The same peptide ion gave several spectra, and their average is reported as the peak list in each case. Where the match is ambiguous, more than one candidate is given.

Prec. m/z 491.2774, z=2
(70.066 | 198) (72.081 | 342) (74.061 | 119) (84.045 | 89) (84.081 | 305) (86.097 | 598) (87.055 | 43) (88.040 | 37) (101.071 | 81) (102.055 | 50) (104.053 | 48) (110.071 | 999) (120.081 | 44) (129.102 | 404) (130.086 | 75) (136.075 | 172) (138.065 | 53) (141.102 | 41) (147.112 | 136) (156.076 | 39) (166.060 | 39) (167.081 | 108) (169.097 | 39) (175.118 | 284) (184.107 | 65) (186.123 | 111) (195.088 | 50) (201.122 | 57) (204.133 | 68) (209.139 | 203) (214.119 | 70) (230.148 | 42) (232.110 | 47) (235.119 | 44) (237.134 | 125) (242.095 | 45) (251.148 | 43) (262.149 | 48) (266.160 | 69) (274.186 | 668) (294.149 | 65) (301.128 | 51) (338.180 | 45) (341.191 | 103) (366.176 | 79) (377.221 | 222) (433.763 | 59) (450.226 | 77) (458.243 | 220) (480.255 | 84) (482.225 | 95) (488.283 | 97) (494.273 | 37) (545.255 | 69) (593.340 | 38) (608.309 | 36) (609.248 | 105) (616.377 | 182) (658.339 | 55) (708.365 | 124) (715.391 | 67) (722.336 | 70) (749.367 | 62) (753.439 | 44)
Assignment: N(deam)LHKVDVR 99%
Modifications: deamidation on N1
Molecular formula: C42H72N14O13
Matched intensity: 54%
Bond coverage: 7 of 7
Species: Escherichia coli
Fragment annotation:
immonium V: 72.081
immonium K-17: 84.081
immonium L/I: 86.097
a1: 88.040
immonium H: 110.071
y1: 175.118
a2: 201.122
internal-LH: 251.148
internal-HK: 266.160
y2: 274.186
a3: 338.180
b3: 366.176
y6(2+): 377.221
y7(2+): 433.763
internal-HKVD: 480.255
y4: 488.283
b4: 494.273
b5: 593.340
y5: 616.377
b6: 708.365
y6: 753.439

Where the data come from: Origin (species): Escherichia coli. How were the ions fragmented? By HCD.